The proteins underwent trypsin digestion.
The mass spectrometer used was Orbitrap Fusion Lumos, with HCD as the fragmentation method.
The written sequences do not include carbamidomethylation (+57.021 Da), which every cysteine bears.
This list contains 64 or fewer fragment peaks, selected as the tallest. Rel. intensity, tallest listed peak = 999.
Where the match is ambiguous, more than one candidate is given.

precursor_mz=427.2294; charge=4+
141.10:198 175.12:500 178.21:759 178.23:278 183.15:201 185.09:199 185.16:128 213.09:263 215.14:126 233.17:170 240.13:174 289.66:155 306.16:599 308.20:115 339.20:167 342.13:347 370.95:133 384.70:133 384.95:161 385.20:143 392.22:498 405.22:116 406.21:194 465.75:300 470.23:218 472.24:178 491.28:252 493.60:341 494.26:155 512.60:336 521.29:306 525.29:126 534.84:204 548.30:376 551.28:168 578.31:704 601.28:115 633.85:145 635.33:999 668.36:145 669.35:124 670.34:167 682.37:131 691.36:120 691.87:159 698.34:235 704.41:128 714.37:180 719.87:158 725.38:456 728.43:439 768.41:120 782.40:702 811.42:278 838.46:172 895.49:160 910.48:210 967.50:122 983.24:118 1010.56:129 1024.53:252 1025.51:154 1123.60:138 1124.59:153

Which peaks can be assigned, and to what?
mz,ion
175.12,y1+ +R
306.16,y2+ +M
548.30,y3+ +K[+114.0429]
635.33,y4+ +S
782.40,y5+ +F
895.49,y6+ +L
1024.53,y7+ +E
1123.60,y8+ +V
682.37,b6+
811.42,b7+ +E
406.21,b7++
691.87,b11-H2O++
183.15,a2+
342.13,int PDE
470.23,int PDEK
698.34,int PDEKVE

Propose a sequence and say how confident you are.
LPDEKVELFSK[+114.0429]MR
Chance of being right: 0.99
Runners-up: none close